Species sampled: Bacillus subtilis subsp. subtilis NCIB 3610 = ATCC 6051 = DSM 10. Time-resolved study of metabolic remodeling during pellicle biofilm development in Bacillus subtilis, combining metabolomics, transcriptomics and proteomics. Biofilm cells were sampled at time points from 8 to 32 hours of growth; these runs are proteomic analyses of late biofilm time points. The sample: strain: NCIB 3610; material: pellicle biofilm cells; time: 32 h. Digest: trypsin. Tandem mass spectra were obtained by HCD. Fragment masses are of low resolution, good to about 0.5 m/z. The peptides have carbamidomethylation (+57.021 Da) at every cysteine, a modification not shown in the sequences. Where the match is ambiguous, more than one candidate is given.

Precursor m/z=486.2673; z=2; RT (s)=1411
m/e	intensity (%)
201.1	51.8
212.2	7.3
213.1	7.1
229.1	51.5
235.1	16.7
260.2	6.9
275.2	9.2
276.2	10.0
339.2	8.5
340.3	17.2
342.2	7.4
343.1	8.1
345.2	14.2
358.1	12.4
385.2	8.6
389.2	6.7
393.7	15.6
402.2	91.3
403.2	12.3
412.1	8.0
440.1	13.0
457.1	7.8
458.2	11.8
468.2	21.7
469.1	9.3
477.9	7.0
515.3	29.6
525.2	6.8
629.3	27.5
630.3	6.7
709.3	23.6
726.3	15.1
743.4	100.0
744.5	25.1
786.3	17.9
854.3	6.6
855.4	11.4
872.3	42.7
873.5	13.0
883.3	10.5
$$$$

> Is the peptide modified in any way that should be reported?
No, nothing to report.

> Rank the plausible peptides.
  VENNIGGIR [secure]

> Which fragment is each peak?
345.2 y3; 402.2 y4; 515.3 y5; 629.3 y6; 743.4 y7; 872.3 y8; 229.1 b2; 343.1 b3; 457.1 b4; 385.2 y4-NH3; 854.3 y8-H2O; 855.4 y8-NH3; 212.2 b2-NH3; 440.1 b4-NH3; 201.1 a2; 403.2 y4 M+1; 630.3 y6 M+1; 744.5 y7 M+1; 873.5 y8 M+1

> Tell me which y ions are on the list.
y3, y4, y5, y6, y7 and y8.

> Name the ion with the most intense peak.
The identity of the m/z 743.4 peak is y7: the last 7 residues (NNIGGIR), charge 1+.

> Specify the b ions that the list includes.
b2, b3 and b4.